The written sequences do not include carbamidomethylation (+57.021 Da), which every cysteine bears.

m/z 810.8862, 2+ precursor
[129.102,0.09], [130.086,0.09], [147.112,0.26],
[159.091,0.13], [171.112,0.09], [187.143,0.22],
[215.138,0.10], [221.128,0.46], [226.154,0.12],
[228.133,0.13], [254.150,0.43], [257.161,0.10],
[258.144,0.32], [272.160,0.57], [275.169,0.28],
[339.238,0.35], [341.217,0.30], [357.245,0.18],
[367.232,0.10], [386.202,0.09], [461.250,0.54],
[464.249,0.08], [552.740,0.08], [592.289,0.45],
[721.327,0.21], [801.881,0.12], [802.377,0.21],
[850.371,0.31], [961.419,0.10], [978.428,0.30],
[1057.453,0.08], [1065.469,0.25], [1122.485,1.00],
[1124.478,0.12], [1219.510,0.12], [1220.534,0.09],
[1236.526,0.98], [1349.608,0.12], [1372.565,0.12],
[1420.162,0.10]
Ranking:
1. LGTLNGSQEEMWQK (confidence 0.99)
Modified residues: none; Calculated monoisotopic mass: 1619.7614 Da; Precursor mass error: -2.2 ppm; Intensity explained: 80%; Protein: Ninein (NIN, Q8N4C6); Position in protein: 1544-1557; Measured neutral mass: 1619.758 Da; Order not fixed by the main ion series: L1-G2
Ion assignments: 129.102 [y1-H2O], 130.086 [y1-NH3], 147.112 [y1], 159.091 [imm. W], 171.112 [b2], 187.143 [TL-CO internal], 215.138 [TL internal], 228.133 [LN internal], 254.150 [b3-H2O], 257.161 [y2-H2O], 258.144 [y2-NH3], 272.160 [b3], 275.169 [y2], 367.232 [b4-H2O], 386.202 [GTLN internal], 461.250 [y3], 552.740 [y9-H2O(2+)], 592.289 [y4], 721.327 [y5], 801.881 [precursor-H2O(2+)], 802.377 [precursor-NH3(2+)], 850.371 [y6], 961.419 [y7-NH3], 978.428 [y7], 1065.469 [y8], 1122.485 [y9], 1219.510 [y10-NH3], 1236.526 [y10], 1349.608 [y11]

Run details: Species sampled: Homo sapiens. Digestion protease: trypsin. Precursors were fragmented using HCD.